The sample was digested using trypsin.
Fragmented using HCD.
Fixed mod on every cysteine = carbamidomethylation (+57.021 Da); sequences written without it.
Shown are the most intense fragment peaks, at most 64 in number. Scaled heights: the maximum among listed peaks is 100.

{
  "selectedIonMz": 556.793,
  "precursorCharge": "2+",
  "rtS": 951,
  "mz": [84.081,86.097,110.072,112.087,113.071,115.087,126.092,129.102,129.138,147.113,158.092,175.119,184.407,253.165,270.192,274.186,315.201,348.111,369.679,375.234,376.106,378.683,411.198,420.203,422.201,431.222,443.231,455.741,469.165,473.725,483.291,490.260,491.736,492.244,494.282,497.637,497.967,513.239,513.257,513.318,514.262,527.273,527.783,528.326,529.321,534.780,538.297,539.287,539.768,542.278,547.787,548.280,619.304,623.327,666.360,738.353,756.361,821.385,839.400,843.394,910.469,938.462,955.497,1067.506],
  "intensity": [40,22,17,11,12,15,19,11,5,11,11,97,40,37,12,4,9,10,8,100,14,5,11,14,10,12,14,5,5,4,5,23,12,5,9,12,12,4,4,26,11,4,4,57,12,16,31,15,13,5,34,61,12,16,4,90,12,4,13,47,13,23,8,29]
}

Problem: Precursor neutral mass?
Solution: It is 1111.571 Da, since (m/z − 1.00728) × 2 gives that value.

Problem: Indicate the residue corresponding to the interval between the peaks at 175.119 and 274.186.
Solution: The step is 99.067; valine (V) has residue mass 99.068 and matches it.

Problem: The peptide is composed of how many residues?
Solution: Peptide length = 9 residues.

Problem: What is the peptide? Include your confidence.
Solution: LRSHEDTVR
Posterior probability: 0.99
Other candidates: nothing close

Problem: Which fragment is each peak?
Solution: {"86.097": "immonium L/I", "110.072": "immonium H", "112.087": "immonium R-NH3", "158.092": "y(1)-NH3", "175.119": "y(1)", "253.165": "b(2)-NH3", "270.192": "b(2)", "274.186": "y(2)", "369.679": "b(6)++", "375.234": "y(3)", "378.683": "y(6)++", "411.198": "b(7)-H2O++", "420.203": "b(7)++", "422.201": "y(7)++", "469.165": "internal-SHED", "490.260": "y(4)", "491.736": "y(8)-NH3++", "494.282": "b(4)", "547.787": "prec-H2O++", "548.280": "prec-NH3++", "619.304": "y(5)", "623.327": "b(5)", "738.353": "b(6)", "756.361": "y(6)", "821.385": "b(7)-H2O", "839.400": "b(7)", "843.394": "y(7)", "910.469": "a(8)", "938.462": "b(8)"}